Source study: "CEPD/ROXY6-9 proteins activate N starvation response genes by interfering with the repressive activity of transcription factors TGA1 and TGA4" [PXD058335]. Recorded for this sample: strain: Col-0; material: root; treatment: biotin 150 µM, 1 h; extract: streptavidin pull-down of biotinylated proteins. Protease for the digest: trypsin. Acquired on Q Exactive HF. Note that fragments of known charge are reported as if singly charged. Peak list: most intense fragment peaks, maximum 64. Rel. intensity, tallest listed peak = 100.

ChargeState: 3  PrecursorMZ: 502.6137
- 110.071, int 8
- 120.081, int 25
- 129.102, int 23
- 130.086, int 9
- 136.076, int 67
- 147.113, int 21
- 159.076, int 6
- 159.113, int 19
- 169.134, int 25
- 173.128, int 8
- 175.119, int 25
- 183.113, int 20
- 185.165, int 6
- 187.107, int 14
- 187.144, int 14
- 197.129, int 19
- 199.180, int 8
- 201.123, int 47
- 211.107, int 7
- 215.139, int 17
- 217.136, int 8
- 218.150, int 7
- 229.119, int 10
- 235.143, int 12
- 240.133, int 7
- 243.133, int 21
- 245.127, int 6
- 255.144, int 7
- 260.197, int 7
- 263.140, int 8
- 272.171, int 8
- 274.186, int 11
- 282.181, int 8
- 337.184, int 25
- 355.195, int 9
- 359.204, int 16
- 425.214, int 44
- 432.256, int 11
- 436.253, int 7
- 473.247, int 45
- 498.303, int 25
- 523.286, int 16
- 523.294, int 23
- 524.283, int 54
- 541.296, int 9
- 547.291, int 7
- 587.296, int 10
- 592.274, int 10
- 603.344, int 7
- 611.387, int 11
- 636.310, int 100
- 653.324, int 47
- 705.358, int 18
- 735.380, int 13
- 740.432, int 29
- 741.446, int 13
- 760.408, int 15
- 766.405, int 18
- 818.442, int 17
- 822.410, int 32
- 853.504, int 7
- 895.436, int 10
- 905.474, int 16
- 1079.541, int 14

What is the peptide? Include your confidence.
1. KQQILELEVYSR 99%

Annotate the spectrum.
y1+: 175.119
y3+: 425.214
y4+: 524.283
y5+: 653.324
y6+: 766.405
b4+: 498.303
b5+: 611.387
b6+: 740.432
b7+: 853.504
y2-NH3+: 245.127
b2-NH3+: 240.133
b2-H2O++: 120.081
internal EV-CO: 201.123
internal EV-H2O: 211.107
internal LE-CO: 215.139
internal EV: 229.119
internal VY-CO: 235.143
internal LE: 243.133
internal VY: 263.140
imm. Y: 136.076

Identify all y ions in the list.
y1, y3, y4, y5 and y6.